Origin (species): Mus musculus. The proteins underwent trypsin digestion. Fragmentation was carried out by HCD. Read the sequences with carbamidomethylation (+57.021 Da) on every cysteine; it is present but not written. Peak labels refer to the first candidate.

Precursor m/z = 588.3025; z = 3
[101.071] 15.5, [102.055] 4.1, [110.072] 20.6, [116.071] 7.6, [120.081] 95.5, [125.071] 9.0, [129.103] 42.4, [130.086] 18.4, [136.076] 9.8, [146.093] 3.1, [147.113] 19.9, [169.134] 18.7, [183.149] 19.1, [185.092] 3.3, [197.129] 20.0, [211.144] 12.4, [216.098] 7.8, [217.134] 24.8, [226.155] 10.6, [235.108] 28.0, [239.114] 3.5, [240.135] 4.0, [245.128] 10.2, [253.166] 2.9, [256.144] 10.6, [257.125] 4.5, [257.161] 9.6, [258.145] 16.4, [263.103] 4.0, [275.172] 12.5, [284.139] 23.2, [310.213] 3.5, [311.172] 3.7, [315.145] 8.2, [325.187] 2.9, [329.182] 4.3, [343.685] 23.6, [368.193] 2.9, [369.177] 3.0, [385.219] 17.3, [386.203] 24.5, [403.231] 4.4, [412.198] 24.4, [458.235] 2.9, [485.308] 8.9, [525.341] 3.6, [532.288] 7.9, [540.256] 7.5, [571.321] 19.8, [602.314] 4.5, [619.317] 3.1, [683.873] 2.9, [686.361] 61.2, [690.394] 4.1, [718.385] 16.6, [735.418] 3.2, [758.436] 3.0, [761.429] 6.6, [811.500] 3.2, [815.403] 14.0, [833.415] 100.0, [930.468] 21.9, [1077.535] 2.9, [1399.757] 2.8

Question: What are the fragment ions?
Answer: y1 +K = 147.113; y2 +Q = 275.172; y3 +Q = 403.231; y5 +PW = 686.361; y5^2 = 343.685; b2 +DF = 263.103; b4 +LR = 532.288; b5 +S = 619.317; b6 +V = 718.385; b7 +D = 833.415; b8 +P = 930.468; b9 +F = 1077.535; y1-18 = 129.103; y1-17 = 130.086; y2-18 = 257.161; y2-17 = 258.145; y3-18 = 385.219; y3-17 = 386.203; b7-18 = 815.403; a2 = 235.108; a6 = 690.394; internal PF-28 = 217.134; internal PF = 245.128; internal PW-28 = 256.144; internal QQ = 257.125; internal PW = 284.139; internal WQ = 315.145; internal PWQ = 412.198; internal RSVD = 458.235; internal PWQQ = 540.256; immonium Q = 101.071; immonium F = 120.081

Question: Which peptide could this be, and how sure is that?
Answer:
1. DFLRSVDPFPWQQK (confidence 99%)

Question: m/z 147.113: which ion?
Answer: The annotation at m/z 147.113 is y1, which stands for the last residue (K), charge 1+.

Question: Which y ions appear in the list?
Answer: y1, y2, y3 and y5.

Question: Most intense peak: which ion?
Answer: m/z 833.415 is b7: the first 7 residues (DFLRSVD), charge 1+.

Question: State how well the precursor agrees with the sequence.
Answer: Since the calculated m/z is 588.3019, the error works out to +1.0 ppm.